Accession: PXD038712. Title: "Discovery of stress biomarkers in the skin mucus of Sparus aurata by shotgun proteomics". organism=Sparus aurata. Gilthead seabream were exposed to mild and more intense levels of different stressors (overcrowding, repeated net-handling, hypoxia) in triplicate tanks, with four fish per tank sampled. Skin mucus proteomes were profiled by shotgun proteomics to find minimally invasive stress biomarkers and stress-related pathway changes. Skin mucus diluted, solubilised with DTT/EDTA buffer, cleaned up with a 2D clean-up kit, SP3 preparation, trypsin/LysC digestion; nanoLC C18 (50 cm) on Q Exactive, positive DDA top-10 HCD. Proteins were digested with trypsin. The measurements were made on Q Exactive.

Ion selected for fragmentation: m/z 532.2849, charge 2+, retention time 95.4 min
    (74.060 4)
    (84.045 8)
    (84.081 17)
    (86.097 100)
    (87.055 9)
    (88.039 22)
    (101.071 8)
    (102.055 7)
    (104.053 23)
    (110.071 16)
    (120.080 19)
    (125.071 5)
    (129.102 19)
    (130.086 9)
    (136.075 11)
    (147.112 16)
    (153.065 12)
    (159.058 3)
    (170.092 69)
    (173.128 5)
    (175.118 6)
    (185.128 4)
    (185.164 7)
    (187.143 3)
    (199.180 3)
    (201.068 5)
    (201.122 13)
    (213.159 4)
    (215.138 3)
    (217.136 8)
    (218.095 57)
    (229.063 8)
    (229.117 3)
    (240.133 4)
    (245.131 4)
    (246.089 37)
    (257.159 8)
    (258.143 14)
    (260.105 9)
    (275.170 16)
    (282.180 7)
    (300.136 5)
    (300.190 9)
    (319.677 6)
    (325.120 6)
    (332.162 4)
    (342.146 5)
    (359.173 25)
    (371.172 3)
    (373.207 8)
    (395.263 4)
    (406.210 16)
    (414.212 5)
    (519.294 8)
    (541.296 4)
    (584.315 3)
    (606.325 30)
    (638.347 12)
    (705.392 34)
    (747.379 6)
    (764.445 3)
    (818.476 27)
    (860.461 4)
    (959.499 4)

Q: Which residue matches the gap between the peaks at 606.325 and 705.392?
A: The two peaks differ by 99.067; this matches valine (V), residue mass 99.068.

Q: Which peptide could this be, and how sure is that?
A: NMLVSLMQK
Confidence: 99%

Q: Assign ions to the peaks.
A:
84.045 → Q-NH3 immonium
84.081 → K-NH3 immonium
86.097 → L/I immonium
87.055 → a1+
101.071 → Q immonium
104.053 → M immonium
129.102 → y1-H2O+
130.086 → y1-NH3+
147.112 → y1+
173.128 → int SL-CO
185.164 → int LV-CO
201.122 → int SL
213.159 → int LV
217.136 → int ML-CO
218.095 → a2+
229.063 → b2-NH3+
245.131 → int ML
246.089 → b2+
257.159 → y2-H2O+
258.143 → y2-NH3+
260.105 → int MQ
275.170 → y2+
282.180 → int LVS-H2O
300.190 → int LVS
332.162 → int SLM
342.146 → b3-NH3+
359.173 → b3+
406.210 → y3+
519.294 → y4+
606.325 → y5+
705.392 → y6+
818.476 → y7+